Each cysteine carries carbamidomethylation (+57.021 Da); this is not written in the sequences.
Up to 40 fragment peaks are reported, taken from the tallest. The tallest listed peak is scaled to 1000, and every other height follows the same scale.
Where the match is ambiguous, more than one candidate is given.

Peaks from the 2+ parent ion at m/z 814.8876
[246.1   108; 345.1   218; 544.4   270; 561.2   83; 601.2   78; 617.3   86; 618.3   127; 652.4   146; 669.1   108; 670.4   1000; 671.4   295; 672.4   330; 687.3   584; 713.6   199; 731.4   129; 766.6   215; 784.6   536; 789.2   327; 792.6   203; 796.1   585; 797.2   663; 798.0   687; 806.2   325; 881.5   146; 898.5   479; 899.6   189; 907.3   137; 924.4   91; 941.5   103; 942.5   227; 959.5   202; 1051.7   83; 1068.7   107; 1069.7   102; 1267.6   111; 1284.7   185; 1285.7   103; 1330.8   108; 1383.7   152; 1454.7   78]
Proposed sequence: SN[Ammonia-loss]NFDGLNNPDIVAR (0.35); else SNN[Ammonia-loss]FDGLNNPDIVAR (0.35)
Fragment matches for the leading candidate: 246.1: y2; 345.1: y3; 544.4: b5-NH3; 561.2: b5; 601.2: b6-NH3; 618.3: b6; 652.4: y6-H2O; 670.4: y6; 671.4: y6 M+1; 731.4: b7; 766.6: y7-H2O; 784.6: y7; 806.2: parent-H2O(2+); 881.5: y8-NH3; 898.5: y8; 899.6: y8 M+1; 941.5: b9-H2O; 942.5: b9-NH3; 959.5: b9; 1051.7: y10-NH3; 1068.7: y10; 1267.6: b12-NH3; 1284.7: b12; 1285.7: b12 M+1; 1330.8: y12; 1383.7: b13; 1454.7: b14

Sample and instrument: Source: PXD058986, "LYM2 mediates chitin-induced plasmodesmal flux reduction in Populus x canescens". The origin of the sample is Populus tremula x Populus alba. Recorded for this sample: strain: INRA 717-1B4; material: leaf; extract: chitin bead affinity pull-down, SDS-PAGE gel slice in-gel tryptic digest. The proteins had been digested by trypsin. These spectra were measured on LTQ Orbitrap Velos. Fragment tolerance: 0.5 m/z.